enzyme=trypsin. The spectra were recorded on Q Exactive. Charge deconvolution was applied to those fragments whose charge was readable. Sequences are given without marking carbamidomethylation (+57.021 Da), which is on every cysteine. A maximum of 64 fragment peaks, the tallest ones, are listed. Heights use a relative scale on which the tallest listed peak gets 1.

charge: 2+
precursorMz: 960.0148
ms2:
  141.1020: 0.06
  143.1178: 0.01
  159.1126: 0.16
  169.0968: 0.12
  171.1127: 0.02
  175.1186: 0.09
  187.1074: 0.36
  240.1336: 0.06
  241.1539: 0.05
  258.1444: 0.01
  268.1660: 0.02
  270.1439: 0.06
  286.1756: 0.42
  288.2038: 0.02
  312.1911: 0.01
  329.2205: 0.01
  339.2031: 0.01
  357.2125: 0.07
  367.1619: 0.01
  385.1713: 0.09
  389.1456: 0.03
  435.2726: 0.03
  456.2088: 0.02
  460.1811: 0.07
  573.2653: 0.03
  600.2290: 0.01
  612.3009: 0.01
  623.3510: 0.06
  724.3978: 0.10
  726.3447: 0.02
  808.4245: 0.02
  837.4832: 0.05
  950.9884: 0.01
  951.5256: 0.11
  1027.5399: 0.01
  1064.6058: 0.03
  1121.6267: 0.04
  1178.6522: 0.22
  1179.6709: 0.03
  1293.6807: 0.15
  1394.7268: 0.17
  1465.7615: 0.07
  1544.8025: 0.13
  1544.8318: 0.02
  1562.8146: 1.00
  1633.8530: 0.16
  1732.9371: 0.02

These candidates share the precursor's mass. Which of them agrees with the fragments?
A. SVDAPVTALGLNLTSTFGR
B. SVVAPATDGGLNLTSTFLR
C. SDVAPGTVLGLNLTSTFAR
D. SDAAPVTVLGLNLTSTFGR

B

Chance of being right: 0.99
Explained peaks:
175.1186 y(1)
288.2038 y(2)
435.2726 y(3)
623.3510 y(5)
724.3978 y(6)
837.4832 y(7)
951.5256 y(8)
1064.6058 y(9)
1121.6267 y(10)
1178.6522 y(11)
1293.6807 y(12)
1394.7268 y(13)
1465.7615 y(14)
1562.8146 y(15)
1633.8530 y(16)
187.1074 b(2)
286.1756 b(3)
357.2125 b(4)
1544.8025 y(15)-H2O
808.4245 y(16)-H2O(2+)
169.0968 b(2)-H2O
268.1660 b(3)-H2O
339.2031 b(4)-H2O
159.1126 a(2)
329.2205 a(4)
143.1178 internal VA-CO
171.1127 internal VA
240.1336 internal APA
270.1439 internal PAT
385.1713 internal PATD